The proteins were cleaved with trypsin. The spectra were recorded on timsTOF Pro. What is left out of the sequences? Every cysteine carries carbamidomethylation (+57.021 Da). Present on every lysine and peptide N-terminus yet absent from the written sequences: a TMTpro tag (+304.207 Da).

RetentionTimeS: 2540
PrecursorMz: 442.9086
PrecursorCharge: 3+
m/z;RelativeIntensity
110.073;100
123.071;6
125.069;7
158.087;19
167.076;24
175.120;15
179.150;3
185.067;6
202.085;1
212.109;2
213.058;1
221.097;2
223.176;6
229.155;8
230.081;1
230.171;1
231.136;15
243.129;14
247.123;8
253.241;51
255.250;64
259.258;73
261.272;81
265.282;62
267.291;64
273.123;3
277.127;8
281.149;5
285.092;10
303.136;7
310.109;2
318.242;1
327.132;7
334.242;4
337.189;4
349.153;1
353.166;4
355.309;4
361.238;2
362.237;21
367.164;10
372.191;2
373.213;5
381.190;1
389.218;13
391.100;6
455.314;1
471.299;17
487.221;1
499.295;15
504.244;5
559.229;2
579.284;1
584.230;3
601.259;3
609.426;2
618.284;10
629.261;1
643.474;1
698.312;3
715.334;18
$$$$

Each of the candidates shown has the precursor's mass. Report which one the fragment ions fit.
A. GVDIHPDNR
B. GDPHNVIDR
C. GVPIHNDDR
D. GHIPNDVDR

D, sequence GHIPNDVDR. Matched ions (b and y): 2 for A, 2 for B, 2 for C and 7 for D.

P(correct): 99%
Fragment matches: 110.073 -> imm. H, 362.237 -> b1, 715.334 -> y6, 471.299 -> a2, 175.120 -> y1, 499.295 -> b2, 389.218 -> y3, 618.284 -> y5, 327.132 -> int(PND), 504.244 -> y4, 334.242 -> a1, 601.259 -> y5-NH3, 698.312 -> y6-NH3, 273.123 -> y2-NH3, 372.191 -> y3-NH3, 487.221 -> y4-NH3